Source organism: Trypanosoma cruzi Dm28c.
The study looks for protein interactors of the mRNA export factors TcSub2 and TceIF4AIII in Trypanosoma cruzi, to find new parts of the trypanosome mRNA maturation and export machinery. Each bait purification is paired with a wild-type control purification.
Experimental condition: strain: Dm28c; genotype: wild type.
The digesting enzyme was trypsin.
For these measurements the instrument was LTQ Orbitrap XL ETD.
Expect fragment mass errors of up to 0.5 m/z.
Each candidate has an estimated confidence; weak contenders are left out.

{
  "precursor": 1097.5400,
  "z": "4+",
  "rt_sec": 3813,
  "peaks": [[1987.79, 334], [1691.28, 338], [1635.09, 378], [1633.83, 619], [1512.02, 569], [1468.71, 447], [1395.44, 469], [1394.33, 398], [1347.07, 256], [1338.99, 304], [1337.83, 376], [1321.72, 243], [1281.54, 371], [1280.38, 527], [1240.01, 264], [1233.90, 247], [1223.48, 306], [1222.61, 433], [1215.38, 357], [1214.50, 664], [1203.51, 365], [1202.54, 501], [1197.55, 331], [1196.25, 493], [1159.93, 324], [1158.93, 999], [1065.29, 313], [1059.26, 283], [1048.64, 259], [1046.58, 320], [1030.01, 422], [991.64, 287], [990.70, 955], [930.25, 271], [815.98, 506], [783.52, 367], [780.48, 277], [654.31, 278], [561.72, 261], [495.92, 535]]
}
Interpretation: (ac)-AQQGKVEPQDQDSFLDDQPGIRPIPSFDDMPLHQNLLR (90%)
Modifications: acetylation on the N-terminus
Calculated monoisotopic mass: 4386.1339 Da
Precursor error: -0.7 ppm
Bond coverage: 11 of 37
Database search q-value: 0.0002
Observed mass: 4386.131 Da
Order not fixed by the main ion series: A1-V6, P8-Q11, D12-F14, P19-D29, P31-L32, H33-R38
What each peak is: {"1158.93": "y20^2+", "990.70": "y8", "1633.83": "b29^2+", "1280.38": "y22^2+", "1202.54": "y31^3+", "1222.61": "y21^2+", "1394.33": "y24^2+", "1337.83": "y23^2+", "783.52": "b7", "1046.58": "y27^3+", "991.64": "y8 13C", "654.31": "b6", "780.48": "y6", "930.25": "y24^3+"}